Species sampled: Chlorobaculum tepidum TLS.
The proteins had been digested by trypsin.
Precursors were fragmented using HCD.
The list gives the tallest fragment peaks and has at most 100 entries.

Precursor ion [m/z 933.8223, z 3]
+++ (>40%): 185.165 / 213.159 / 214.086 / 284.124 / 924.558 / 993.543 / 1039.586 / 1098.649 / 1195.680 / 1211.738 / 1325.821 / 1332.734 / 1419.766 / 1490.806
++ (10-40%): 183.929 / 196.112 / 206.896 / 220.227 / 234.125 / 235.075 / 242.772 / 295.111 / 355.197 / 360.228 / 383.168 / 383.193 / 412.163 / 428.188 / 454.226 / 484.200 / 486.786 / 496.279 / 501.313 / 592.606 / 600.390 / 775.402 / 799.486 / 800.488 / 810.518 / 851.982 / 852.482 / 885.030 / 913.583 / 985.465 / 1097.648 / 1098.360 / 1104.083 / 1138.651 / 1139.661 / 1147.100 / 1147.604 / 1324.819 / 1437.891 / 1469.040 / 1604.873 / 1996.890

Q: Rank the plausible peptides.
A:
1. VLFM[Oxidation]SGYPADVIASHGVDNPLVNVIR (firm, 99%)

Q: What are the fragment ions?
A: 185.165 (a2), 213.159 (b2), 235.075 (int M[Oxidation]S), 284.124 (int PAD), 295.111 (int FM[Oxidation]), 360.228 (b3), 383.193 (int PADV), 496.279 (int PADVI), 501.313 (y4), 810.518 (y7), 851.982 (y16²⁺), 852.482 (y16²⁺ M+1), 924.558 (y8), 993.543 (y19²⁺), 1039.586 (y9), 1138.651 (y10), 1139.661 (y10 M+1), 1147.100 (y22²⁺), 1147.604 (y22²⁺ M+1), 1195.680 (y11), 1332.734 (y12), 1419.766 (y13), 1490.806 (y14)